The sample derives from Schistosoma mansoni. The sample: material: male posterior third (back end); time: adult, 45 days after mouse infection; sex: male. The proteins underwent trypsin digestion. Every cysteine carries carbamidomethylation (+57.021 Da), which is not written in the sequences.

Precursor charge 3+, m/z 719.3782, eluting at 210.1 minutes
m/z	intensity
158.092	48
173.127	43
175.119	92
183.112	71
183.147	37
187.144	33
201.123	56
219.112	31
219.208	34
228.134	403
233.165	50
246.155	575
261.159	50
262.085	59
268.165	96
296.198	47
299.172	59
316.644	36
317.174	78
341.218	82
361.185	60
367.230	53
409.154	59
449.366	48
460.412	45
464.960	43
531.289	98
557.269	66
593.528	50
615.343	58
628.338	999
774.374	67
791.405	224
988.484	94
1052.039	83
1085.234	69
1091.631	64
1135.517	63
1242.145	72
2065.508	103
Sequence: LNLAFLATLFNM(+15.99)YPGLDAR
Match probability: 0.90
Alternatives: none close
PTMs: oxidation on M12
Chemical formula: C100H154N24O27S
Monoisotopic mass: 2155.1136 Da
Mass error: -0.4 ppm
Share of listed intensity explained: 72%
Backbone bonds with an ion: 8 of 18
Peak assignments:
y1-NH3	158.092
y1	175.119
int(AF)	219.112
b2	228.134
int(FL-CO)	233.165
y2	246.155
int(FL)	261.159
int(NM(+15.99))	262.085
int(PGL)	268.165
int(NLA)	299.172
b3	341.218
y3	361.185
int(FNM(+15.99))	409.154
y5	531.289
y6	628.338
y7-NH3	774.374
y7	791.405
y9-CH4SO	988.484